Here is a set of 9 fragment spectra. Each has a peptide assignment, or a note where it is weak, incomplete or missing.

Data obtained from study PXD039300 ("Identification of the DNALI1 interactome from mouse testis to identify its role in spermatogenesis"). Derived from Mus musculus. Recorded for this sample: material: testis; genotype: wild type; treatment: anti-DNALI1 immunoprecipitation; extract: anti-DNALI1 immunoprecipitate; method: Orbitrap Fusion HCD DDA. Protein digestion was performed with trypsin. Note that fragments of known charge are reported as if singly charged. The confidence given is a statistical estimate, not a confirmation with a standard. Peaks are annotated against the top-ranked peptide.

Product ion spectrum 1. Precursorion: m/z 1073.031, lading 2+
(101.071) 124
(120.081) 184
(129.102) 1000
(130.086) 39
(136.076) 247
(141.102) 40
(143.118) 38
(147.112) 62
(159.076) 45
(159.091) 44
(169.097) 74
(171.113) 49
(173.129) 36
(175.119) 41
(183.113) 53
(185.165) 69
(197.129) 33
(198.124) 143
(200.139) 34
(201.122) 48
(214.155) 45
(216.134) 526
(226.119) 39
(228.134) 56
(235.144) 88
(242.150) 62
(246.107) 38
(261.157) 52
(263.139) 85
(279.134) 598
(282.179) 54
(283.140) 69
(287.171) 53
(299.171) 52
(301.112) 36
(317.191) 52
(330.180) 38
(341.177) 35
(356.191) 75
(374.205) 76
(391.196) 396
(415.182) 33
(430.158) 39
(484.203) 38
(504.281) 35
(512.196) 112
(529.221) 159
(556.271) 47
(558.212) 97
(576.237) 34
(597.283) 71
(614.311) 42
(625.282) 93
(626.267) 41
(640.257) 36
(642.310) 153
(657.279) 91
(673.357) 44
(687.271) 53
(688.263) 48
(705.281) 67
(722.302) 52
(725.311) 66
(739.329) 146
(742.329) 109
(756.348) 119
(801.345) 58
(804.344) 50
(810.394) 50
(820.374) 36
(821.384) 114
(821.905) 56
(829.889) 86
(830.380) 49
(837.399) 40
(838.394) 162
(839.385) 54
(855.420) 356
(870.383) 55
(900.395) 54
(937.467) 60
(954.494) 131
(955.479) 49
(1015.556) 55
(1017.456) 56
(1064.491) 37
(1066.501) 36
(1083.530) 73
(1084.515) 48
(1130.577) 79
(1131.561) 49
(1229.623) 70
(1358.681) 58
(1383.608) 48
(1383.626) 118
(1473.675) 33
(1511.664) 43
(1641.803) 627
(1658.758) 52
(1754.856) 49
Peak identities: none
Candidate: no peptide assigned

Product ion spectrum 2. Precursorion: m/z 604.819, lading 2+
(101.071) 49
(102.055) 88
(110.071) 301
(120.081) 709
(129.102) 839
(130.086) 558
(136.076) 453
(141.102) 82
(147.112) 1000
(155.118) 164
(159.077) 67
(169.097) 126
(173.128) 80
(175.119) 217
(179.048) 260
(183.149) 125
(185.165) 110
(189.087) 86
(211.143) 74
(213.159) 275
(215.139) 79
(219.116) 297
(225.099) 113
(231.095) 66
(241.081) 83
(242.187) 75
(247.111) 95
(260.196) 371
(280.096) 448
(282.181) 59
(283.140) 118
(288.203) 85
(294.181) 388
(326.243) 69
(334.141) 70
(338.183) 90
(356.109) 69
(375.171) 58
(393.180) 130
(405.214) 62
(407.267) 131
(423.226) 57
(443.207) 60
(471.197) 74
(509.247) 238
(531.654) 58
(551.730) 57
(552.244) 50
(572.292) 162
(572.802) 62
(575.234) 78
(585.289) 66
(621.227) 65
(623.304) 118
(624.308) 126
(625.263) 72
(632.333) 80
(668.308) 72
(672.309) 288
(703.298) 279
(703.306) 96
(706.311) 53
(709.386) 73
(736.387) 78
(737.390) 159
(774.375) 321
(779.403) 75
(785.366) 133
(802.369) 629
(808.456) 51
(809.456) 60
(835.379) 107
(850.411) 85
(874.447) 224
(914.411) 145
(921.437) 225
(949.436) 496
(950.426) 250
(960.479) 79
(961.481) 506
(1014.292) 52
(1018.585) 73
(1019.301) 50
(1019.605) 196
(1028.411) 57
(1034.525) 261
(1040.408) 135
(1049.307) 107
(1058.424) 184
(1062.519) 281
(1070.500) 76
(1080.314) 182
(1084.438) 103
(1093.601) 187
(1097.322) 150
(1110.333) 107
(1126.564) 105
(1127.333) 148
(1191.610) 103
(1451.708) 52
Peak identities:
| m/z | ion |
|---|---|
| 147.112 | y1 +K |
| 260.196 | y2 +L |
| 407.267 | y3 +F |
| 1093.601 | y9 |
| 703.298 | b6 |
| 802.369 | b7 +V |
| 949.436 | b8 +F |
| 1062.519 | b9 +L |
| 129.102 | y1-H2O |
| 130.086 | y1-NH3 |
| 242.187 | y2-H2O |
| 189.087 | a2 |
| 774.375 | a7 |
| 921.437 | a8 |
| 1034.525 | a9 |
| 101.071 | immonium Q |
| 120.081 | immonium F |
Candidate: DTSRN[+0.9840]QVFLK (prob. 0.85) or DTSRNQ[+0.9840]VFLK (prob. 0.10)

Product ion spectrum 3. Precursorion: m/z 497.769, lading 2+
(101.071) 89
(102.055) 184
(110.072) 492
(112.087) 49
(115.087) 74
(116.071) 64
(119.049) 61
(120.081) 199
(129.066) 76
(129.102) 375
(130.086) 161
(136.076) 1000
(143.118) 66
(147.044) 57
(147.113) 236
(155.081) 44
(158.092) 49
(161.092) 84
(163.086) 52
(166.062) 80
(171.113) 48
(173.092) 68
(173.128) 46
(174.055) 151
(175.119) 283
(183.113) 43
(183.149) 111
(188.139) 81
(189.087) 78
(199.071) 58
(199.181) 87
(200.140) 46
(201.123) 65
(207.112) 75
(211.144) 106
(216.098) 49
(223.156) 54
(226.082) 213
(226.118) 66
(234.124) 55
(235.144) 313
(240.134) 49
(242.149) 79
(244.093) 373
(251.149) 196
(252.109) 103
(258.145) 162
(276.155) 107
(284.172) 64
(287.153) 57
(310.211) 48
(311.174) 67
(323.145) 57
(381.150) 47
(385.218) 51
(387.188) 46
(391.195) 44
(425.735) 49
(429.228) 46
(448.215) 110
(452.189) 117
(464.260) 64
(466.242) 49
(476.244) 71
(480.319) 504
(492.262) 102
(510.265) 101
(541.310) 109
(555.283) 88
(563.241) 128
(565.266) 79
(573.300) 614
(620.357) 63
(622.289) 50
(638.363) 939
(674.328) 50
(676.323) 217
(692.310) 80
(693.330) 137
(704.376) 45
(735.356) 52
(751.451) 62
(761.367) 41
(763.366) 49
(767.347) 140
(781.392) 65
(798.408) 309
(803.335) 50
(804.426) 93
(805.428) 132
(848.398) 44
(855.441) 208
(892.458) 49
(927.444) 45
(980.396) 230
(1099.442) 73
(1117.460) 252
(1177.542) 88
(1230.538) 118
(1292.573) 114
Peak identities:
| m/z | ion |
|---|---|
| 147.113 | y1 +K |
| 284.172 | y2 +H |
| 541.310 | y4 +TR |
| 638.363 | y5 +P |
| 751.451 | y6 +L |
| 244.093 | b2 +QD |
| 555.283 | b5 +LPT |
| 129.102 | y1-H2O |
| 130.086 | y1-NH3 |
| 620.357 | y5-H2O |
| 311.174 | y5-NH3²⁺ |
| 226.082 | b2-H2O |
| 101.071 | a1 |
| 216.098 | a2 |
| 110.072 | immonium H |
| 112.087 | immonium R-NH3 |
Candidate: QDLPTRHK (prob. 0.90)

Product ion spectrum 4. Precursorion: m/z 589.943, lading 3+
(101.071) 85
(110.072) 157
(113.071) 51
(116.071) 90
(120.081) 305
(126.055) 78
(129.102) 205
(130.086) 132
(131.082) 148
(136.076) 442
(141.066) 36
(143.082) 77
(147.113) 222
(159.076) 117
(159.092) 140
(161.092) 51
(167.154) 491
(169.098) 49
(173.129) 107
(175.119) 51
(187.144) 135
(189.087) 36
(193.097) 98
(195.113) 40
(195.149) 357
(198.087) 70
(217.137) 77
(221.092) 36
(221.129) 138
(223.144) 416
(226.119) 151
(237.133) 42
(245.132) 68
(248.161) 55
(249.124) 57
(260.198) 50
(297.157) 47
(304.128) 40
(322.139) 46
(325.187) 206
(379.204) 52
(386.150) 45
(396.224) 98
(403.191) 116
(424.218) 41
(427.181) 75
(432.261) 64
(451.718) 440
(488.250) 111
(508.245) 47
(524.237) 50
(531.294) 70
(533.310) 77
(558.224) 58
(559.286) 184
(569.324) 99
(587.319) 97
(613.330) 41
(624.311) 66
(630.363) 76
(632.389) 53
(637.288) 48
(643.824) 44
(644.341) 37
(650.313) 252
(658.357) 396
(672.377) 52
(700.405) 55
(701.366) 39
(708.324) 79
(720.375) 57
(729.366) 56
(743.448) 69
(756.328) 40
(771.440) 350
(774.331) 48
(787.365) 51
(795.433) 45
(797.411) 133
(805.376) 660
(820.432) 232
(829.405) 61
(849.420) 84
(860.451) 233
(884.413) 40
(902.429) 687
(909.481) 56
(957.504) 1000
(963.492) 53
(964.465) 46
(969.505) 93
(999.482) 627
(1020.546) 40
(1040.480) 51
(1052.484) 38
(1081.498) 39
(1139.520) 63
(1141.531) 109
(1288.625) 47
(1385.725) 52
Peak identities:
| m/z | ion |
|---|---|
| 147.113 | y1 +K |
| 432.261 | y3 +WV |
| 569.324 | y4 +H |
| 797.411 | y6 +PM |
| 1141.531 | y9 +TEN |
| 1288.625 | y10 +F |
| 805.376 | y13²⁺ +GYT |
| 159.076 | b2 +AS |
| 129.102 | y1-H2O |
| 130.086 | y1-NH3 |
| 141.066 | b2-H2O |
| 198.087 | b3-H2O |
| 131.082 | a2 |
| 884.413 | precursor²⁺ |
| 304.128 | internal-GYT-H2O |
| 322.139 | internal-GYT |
| 110.072 | immonium H |
| 120.081 | immonium F |
| 136.076 | immonium Y |
| 159.092 | immonium W |
Candidate: ASGYTFTENPMHWVK (prob. 0.75) or none of these (prob. 0.25)

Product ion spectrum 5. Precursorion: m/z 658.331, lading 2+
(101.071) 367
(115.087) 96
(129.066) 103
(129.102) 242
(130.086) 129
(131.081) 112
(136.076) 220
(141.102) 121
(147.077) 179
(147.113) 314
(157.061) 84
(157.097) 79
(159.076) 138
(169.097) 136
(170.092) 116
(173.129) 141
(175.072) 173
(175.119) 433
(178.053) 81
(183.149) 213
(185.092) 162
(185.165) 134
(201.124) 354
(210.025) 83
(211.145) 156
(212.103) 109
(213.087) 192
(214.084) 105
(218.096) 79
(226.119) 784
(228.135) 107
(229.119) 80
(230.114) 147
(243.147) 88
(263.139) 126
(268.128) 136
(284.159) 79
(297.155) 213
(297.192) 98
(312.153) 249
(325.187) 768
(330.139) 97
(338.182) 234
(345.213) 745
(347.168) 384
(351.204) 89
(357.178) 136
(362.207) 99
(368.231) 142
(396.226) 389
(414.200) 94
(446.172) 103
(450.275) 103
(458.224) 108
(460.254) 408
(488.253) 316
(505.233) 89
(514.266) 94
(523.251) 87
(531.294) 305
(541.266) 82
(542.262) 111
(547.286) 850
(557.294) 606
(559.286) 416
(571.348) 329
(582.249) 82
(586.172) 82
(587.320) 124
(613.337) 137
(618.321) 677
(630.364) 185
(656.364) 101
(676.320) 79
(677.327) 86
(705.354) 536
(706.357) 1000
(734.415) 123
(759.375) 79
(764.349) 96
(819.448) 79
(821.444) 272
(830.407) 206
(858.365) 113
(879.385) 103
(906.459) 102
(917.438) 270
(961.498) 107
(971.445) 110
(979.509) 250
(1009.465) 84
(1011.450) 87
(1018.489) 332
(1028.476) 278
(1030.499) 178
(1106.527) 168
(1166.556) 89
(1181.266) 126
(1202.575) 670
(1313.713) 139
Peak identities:
| m/z | ion |
|---|---|
| 147.113 | y1 +K |
| 345.213 | y3 +PT |
| 557.294 | y5 +PD |
| 656.364 | y6 +V |
| 830.407 | y7 +C[+71.0371] |
| 917.438 | y8 +S |
| 1018.489 | y9 +T |
| 1202.575 | y11 +PS |
| 211.145 | b2 +LP |
| 759.375 | b7 |
| 971.445 | b9 +PD |
| 129.102 | y1-H2O |
| 130.086 | y1-NH3 |
| 183.149 | a2 |
Candidate: LPSTSC[+71.0371]VPDPTK (prob. 0.90)

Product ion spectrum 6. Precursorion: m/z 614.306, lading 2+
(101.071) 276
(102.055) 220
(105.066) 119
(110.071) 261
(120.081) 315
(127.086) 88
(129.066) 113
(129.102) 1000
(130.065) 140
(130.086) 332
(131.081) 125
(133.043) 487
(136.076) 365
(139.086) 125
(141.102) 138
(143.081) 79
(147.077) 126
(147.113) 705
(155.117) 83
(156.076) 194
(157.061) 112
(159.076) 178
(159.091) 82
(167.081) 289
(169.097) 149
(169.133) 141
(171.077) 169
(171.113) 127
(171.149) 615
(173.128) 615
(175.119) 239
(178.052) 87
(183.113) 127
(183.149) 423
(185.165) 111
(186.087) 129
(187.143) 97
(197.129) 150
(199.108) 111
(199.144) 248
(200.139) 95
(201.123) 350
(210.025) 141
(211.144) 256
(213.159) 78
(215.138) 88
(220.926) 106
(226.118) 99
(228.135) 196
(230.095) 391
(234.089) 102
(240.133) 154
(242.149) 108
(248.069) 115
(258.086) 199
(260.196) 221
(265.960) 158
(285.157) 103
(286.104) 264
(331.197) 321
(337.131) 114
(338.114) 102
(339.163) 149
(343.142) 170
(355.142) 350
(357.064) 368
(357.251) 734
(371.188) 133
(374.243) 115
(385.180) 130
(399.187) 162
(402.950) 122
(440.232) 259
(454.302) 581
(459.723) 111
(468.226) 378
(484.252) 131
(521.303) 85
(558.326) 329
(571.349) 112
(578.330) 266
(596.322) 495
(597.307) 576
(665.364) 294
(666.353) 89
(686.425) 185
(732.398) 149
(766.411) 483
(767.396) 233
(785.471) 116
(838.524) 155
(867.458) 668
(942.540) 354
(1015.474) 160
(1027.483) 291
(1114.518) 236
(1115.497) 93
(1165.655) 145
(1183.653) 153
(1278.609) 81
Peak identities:
| m/z | ion |
|---|---|
| 147.113 | y1 +K |
| 260.196 | y2 +I |
| 374.243 | y3 +N |
| 521.303 | y4 +F |
| 578.330 | y5 +G |
| 665.364 | y6 +S |
| 766.411 | y7 +T |
| 867.458 | y8 +T |
| 1027.483 | y9 +C[+57.0215] |
| 1114.518 | y10 +S |
| 201.123 | b2 +LS |
| 129.102 | y1-H2O |
| 130.086 | y1-NH3 |
| 183.113 | b2-H2O |
| 343.142 | b3-H2O |
| 173.128 | a2 |
| 120.081 | immonium F |
| 133.043 | immonium C(cam) |
Candidate: LSC[+57.0215]TTSGFNIK (prob. 0.75) or none of these (prob. 0.25)

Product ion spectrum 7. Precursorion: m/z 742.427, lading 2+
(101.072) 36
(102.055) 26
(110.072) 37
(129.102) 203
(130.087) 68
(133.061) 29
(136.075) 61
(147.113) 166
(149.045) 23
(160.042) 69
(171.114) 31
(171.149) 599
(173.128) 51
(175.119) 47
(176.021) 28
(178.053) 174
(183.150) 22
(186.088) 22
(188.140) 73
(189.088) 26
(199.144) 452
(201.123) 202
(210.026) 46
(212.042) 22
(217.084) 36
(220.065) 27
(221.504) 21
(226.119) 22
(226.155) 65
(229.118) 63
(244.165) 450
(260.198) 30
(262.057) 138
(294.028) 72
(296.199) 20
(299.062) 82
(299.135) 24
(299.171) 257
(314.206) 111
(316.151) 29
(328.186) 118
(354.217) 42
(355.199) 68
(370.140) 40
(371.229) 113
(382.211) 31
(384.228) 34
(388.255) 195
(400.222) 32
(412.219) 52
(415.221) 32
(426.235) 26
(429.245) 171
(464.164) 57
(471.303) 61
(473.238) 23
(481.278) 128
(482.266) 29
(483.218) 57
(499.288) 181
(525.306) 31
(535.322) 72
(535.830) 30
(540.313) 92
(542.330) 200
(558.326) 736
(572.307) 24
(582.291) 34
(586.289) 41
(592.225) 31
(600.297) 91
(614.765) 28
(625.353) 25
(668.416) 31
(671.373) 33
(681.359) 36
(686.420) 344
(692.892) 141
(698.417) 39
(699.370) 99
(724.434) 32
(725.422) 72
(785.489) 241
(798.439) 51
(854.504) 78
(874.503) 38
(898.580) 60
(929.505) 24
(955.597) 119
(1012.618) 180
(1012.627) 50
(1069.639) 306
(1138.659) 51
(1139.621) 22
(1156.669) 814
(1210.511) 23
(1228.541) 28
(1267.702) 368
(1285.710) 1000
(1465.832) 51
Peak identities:
| m/z | ion |
|---|---|
| 147.113 | y1 +K |
| 260.198 | y2 +L |
| 558.326 | y6 |
| 686.420 | y7 +K |
| 785.489 | y8 +V |
| 898.580 | y9 +L |
| 955.597 | y10 +G |
| 1012.618 | y11 +G |
| 1069.639 | y12 +G |
| 535.322 | y12²⁺ |
| 1156.669 | y13 +S |
| 328.186 | b3 +LVD |
| 415.221 | b4 +S |
| 586.289 | b7 +GGG |
| 699.370 | b8 +L |
| 798.439 | b9 +V |
| 129.102 | y1-H2O |
| 130.087 | y1-NH3 |
| 540.313 | y6-H2O |
| 668.416 | y7-H2O |
| 1138.659 | y13-H2O |
| 681.359 | b8-H2O |
| 671.373 | a8 |
| 299.135 | internal-PGGS |
| 412.219 | internal-PGGSL |
Candidate: LVDSGGGLVKPGGSLK (prob. 0.75) or none of these (prob. 0.25)

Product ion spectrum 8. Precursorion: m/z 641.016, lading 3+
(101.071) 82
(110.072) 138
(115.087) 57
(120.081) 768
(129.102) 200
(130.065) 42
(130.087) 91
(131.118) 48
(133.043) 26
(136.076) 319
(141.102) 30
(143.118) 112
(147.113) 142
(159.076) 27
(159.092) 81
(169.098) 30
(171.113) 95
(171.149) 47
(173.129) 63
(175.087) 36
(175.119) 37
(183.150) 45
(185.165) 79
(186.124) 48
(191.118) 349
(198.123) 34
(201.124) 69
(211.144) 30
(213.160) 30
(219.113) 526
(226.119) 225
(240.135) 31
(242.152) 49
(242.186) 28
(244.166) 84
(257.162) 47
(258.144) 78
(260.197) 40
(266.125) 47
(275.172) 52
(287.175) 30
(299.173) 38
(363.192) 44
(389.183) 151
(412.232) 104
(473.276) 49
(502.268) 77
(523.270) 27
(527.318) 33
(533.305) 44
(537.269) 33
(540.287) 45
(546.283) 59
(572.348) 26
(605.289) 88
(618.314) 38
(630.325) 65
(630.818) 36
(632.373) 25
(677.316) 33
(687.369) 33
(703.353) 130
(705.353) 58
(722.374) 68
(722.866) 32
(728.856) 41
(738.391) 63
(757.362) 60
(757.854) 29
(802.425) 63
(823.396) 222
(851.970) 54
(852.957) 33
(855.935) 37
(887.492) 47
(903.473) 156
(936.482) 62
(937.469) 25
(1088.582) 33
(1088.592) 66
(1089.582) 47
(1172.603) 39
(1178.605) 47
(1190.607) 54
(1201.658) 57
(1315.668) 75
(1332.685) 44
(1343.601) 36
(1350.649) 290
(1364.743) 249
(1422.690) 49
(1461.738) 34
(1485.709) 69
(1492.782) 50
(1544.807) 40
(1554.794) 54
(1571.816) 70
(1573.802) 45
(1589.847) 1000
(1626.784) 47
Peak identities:
| m/z | ion |
|---|---|
| 147.113 | y1 +K |
| 275.172 | y2 +Q |
| 412.232 | y3 +H |
| 540.287 | y4 +Q |
| 703.353 | y5 +Y |
| 802.425 | y6 +V |
| 903.473 | y7 +T |
| 1088.582 | y8 +K[+57.0215] |
| 1201.658 | y9 +L |
| 1364.743 | y10 +Y |
| 1492.782 | y11 +Q |
| 1589.847 | y12 +P |
| 851.970 | y13²⁺ +L |
| 887.492 | y14²⁺ +A |
| 219.113 | b2 +FA |
| 129.102 | y1-H2O |
| 130.087 | y1-NH3 |
| 257.162 | y2-H2O |
| 258.144 | y2-NH3 |
| 523.270 | y4-NH3 |
| 738.391 | y11-NH3²⁺ |
| 1571.816 | y12-H2O |
| 191.118 | a2 |
| 173.129 | internal-TV-CO |
| 183.150 | internal-LP-CO |
| 198.123 | internal-PQ-CO |
| 201.124 | internal-TV |
| 211.144 | internal-LP |
| 226.119 | internal-PQ |
| 266.125 | internal-QH |
| 287.175 | internal-K[+57.0215]T |
| 389.183 | internal-PQY |
| 502.268 | internal-LPQY |
| 101.071 | immonium Q |
| 110.072 | immonium H |
| 120.081 | immonium F |
| 136.076 | immonium Y |
Candidate: FALPQYLK[+57.0215]TVYQHQK (prob. 0.90)

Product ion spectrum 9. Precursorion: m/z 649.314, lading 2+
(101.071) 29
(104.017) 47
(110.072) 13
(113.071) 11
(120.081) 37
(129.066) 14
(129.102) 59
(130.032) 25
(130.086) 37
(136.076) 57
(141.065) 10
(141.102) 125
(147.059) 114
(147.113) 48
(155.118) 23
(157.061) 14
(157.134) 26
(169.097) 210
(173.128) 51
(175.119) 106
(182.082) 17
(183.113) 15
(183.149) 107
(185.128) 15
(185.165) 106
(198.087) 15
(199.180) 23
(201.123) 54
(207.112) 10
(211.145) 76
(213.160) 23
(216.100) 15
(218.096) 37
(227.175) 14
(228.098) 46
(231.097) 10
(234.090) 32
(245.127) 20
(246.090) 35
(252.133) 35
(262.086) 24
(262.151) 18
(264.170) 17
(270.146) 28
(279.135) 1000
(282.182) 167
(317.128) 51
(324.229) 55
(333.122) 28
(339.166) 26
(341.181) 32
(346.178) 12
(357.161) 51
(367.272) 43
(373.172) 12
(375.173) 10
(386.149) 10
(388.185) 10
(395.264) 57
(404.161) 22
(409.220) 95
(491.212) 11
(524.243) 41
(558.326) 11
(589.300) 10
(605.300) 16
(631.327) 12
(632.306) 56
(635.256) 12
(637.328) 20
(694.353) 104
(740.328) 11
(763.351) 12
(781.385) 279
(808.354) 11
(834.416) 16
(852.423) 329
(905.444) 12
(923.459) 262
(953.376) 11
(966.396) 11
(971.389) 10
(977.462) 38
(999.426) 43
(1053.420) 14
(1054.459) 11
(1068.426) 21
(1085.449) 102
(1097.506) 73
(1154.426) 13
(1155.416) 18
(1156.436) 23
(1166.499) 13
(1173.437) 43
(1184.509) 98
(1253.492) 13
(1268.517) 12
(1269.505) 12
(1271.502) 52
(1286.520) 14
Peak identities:
| m/z | ion |
|---|---|
| 175.119 | y1 +R |
| 262.151 | y2 +S |
| 409.220 | y3 +F |
| 524.243 | y4 +D |
| 637.328 | y5 +I |
| 694.353 | y6 +G |
| 781.385 | y7 +S |
| 852.423 | y8 +A |
| 923.459 | y9 +A |
| 1097.506 | y10 +C[+71.0371] |
| 201.123 | b2 +LS |
| 375.173 | b3 +C[+71.0371] |
| 245.127 | y2-NH3 |
| 339.166 | y6-NH3²⁺ |
| 834.416 | y8-H2O |
| 905.444 | y9-H2O |
| 183.113 | b2-H2O |
| 357.161 | b3-H2O |
| 173.128 | a2 |
| 198.087 | internal-ASG-H2O |
| 216.100 | internal-ASG |
| 317.128 | internal-C[+71.0371]AA |
| 333.122 | internal-SC[+71.0371]A |
| 373.172 | internal-SGID |
| 404.161 | internal-SC[+71.0371]AA |
| 120.081 | immonium F |
Candidate: LSC[+71.0371]AASGIDFSR (prob. 0.90)